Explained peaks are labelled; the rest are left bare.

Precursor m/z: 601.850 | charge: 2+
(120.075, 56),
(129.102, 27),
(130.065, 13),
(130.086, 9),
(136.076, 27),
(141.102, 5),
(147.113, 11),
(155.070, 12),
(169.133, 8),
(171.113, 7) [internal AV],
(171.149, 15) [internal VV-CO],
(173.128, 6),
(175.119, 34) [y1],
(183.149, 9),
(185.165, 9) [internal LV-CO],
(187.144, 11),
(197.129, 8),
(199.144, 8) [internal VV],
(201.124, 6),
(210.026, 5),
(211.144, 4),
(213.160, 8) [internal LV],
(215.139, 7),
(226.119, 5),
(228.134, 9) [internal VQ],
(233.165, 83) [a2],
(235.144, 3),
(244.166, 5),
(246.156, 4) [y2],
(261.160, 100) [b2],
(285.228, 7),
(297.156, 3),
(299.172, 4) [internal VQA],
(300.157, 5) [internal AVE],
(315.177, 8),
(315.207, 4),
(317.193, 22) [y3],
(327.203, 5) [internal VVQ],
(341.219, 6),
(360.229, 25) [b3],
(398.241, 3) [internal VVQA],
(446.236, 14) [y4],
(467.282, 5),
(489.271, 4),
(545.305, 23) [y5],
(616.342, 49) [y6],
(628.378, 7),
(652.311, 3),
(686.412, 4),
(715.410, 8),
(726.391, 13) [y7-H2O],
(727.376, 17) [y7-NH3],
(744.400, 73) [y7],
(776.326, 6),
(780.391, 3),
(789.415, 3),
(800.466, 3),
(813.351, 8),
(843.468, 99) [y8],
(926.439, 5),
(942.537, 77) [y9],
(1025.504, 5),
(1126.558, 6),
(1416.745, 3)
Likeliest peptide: FLVVQAVEAAR, probability 99%
Modifications: none
Formula: C55H91N15O15
Theoretical neutral mass: 1201.6819 Da
Share of listed intensity explained: 68%
Backbone bonds with an ion: 9 of 10

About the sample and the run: Proteolysis was carried out with trypsin. The measurements were made on Q Exactive.